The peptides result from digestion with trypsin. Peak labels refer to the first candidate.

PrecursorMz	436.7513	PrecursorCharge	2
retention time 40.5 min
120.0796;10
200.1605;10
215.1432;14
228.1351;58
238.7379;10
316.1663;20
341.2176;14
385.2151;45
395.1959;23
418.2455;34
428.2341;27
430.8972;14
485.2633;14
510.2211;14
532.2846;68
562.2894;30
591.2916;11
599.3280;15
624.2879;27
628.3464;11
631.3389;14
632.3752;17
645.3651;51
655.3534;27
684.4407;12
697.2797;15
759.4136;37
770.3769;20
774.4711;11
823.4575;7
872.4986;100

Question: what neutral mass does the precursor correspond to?
A neutral mass of 871.488 Da follows from (m/z − 1.00728) × 2.

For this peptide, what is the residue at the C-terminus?
That is arginine (R).

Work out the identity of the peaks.
418.2455 [y4], 532.2846 [y5], 645.3651 [y6], 759.4136 [y7], 228.1351 [b2], 341.2176 [b3], 628.3464 [y6-NH3], 428.2341 [precursor-NH3++], 872.4986 [precursor]

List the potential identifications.
LNINGVSR
Confidence in the match: 0.99